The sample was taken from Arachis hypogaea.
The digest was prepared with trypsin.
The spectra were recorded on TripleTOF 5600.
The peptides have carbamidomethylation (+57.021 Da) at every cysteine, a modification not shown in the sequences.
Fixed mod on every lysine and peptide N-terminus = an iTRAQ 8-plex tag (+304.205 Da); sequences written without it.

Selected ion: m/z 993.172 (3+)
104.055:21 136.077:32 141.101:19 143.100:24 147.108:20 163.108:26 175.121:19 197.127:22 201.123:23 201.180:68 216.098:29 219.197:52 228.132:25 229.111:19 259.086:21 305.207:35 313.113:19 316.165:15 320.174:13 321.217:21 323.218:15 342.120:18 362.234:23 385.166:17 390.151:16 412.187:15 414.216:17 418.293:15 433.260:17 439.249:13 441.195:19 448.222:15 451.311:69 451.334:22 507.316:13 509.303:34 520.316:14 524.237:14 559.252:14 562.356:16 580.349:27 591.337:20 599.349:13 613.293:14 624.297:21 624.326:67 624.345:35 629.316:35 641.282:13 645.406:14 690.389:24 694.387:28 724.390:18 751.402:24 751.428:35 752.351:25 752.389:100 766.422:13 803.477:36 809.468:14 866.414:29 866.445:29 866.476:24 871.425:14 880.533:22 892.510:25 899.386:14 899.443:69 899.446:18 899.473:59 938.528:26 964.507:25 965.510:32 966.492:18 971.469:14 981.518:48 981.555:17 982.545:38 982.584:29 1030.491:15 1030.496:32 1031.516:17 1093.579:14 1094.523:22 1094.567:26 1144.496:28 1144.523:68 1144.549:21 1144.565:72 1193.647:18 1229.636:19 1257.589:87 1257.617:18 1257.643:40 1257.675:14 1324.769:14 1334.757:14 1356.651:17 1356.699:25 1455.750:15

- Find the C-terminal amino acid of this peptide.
  Lysine (K).

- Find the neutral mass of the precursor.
  A neutral mass of 2976.494 Da follows from (m/z − 1.00728) × 3.

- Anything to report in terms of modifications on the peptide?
  No modification to report.

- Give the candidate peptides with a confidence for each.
  GFDQFMNLVVDNTVEVNGNEK, 99%

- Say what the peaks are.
  451.311: y1, 751.428: y4, 1093.579: y7, 362.234: b1, 509.303: b2, 624.326: b3, 752.389: b4, 899.446: b5, 1030.496: b6, 1144.549: b7, 1257.617: b8, 1356.699: b9, 1455.750: b10, 562.356: y2-H2O, 965.510: y15-H2O 2+, 1031.516: y16-NH3 2+, 724.390: a4, 1229.636: a8, 104.055: immonium M

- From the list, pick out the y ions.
  y1, y4 and y7.

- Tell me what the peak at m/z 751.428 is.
  m/z 751.428 is y4: the last 4 residues (GNEK), charge 1+.

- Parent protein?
  Small nuclear ribonucleoprotein G (Ahy_A10g047164, A0A445B1U5), residues 34 to 54; the same sequence is also encoded elsewhere (other genes: 2).

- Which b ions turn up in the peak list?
  b1, b2, b3, b4, b5, b6, b7, b8, b9 and b10.